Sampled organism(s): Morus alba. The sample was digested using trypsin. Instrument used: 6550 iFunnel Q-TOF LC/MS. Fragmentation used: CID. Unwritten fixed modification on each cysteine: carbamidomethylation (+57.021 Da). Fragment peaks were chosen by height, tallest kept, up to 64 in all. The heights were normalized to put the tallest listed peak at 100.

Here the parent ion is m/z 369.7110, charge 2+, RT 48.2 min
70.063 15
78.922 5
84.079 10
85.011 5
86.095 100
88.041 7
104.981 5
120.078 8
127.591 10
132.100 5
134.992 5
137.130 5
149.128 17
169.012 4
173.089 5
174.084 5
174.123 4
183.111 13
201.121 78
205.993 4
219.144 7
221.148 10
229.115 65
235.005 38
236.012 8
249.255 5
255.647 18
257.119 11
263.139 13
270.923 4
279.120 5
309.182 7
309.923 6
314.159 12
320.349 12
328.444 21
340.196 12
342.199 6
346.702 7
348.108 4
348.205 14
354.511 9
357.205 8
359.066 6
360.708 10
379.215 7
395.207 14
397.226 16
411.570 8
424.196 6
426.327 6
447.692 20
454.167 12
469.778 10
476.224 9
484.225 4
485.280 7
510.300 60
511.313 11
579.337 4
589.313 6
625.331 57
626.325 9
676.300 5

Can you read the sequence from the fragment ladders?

For the precursor at m/z 369.7110 in charge state 2+, the neutral mass is 737.407 Da.

Here is the y series, read from the C-terminus and starting from water plus a proton (19.018):
y1 132.100: +113.082 = L/I
y3 340.196: +208.096 = a gap that could be A + H
y4 397.226: +57.030 = G
y5 510.300: +113.074 = L/I
y6 625.331: +115.031 = D
Difference between MH+ and the last y ion: 113.08 = L/I

Beginning at a proton (1.007), read the b ions from the N-terminus:
b2 229.115: +228.108 = a gap that could be D + L/I, or E + V, or M + P
b3 342.199: +113.084 = L/I

Sequence with mass gaps: LDLG<gap 208.096>L. Read L as L or I.

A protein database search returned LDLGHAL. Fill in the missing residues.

208.096 = HA (calculated 208.096)
The peptide's calculated mass is 737.407 Da.

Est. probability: 90%
Ion assignments: Imm-L/I = 86.095, y1 = 132.100, a2 = 201.121, b2 = 229.115, y3 = 340.196, b3 = 342.199, parent-H2O^2 = 360.708, y4 = 397.226, y5 = 510.300, b6-H2O = 589.313, y6 = 625.331